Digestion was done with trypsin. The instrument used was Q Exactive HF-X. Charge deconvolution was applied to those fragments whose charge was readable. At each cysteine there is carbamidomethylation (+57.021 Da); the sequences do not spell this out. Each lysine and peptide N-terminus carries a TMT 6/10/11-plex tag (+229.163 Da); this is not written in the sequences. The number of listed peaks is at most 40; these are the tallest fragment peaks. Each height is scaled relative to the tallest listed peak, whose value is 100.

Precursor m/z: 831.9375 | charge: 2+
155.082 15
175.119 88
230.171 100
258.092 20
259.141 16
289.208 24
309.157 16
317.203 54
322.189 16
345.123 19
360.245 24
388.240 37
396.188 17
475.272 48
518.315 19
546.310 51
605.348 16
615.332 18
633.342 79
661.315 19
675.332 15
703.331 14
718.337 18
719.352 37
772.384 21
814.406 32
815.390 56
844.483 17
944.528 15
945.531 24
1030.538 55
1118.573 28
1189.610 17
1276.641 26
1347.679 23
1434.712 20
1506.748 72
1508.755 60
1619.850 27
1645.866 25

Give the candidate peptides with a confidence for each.
SASASPLTPCSVTR - 99%

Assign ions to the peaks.
175.119 = y1; 719.352 = y6; 1030.538 = y9; 317.203 = b1; 388.240 = b2; 475.272 = b3; 546.310 = b4; 633.342 = b5; 944.528 = b8; 259.141 = y2-NH3; 615.332 = b5-H2O; 289.208 = a1; 360.245 = a2; 518.315 = a4; 605.348 = a5; 258.092 = int(PC); 345.123 = int(PCS); 230.171 = tag ion

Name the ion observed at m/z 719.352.
m/z 719.352 is assigned as y6, that is, the last 6 residues (PCSVTR), charge 1+.

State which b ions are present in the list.
b1, b2, b3, b4, b5 and b8.

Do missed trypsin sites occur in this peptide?
None present.